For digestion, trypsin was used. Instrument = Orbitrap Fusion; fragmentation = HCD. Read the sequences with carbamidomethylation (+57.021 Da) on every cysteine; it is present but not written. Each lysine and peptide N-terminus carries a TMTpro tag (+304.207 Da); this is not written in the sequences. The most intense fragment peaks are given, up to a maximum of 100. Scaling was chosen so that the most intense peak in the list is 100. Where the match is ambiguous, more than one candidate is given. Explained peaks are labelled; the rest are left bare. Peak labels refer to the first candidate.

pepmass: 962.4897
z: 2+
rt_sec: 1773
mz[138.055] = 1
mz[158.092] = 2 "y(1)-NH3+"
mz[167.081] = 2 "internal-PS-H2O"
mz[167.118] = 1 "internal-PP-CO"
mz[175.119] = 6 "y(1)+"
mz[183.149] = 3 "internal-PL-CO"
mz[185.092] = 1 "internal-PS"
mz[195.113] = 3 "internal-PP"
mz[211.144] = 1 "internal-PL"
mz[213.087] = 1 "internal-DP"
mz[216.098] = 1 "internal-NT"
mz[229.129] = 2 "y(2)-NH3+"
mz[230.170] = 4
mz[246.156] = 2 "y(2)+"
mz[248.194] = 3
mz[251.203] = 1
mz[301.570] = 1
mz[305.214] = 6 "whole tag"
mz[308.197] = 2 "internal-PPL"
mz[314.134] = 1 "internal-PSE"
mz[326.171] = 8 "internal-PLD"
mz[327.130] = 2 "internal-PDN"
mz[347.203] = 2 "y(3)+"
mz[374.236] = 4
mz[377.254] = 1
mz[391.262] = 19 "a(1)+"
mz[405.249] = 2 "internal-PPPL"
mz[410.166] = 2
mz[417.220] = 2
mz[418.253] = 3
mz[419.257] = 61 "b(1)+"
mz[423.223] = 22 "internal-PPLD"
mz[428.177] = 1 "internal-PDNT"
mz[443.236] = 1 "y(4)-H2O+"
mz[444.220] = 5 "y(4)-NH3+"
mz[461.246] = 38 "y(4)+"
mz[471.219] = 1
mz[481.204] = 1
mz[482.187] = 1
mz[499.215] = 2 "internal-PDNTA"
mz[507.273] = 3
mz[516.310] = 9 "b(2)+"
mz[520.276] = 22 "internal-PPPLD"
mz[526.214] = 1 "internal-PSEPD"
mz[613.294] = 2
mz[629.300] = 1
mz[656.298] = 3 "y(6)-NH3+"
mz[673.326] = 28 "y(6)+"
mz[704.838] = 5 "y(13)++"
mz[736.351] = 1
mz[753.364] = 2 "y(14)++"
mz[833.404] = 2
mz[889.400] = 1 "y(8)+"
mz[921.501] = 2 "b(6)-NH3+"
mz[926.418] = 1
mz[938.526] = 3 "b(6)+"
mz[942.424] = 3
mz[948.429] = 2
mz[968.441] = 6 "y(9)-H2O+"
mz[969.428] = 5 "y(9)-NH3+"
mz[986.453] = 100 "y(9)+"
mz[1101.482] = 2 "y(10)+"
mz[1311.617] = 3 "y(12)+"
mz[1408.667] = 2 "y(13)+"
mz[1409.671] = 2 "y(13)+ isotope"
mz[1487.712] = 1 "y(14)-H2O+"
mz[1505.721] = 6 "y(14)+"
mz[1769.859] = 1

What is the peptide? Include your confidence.
- NPPPLDPSEPDNTAR, confident, 99%

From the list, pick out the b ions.
b1, b2 and b6.

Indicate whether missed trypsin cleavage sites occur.
Count: 0.

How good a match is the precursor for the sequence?
By calculation the m/z is 962.4902, which means an error of -0.5 ppm.

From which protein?
Lipoyl synthase, mitochondrial (Lias, Q5XIH4), residues 150 to 164; the same sequence is also encoded elsewhere (other genes: 1).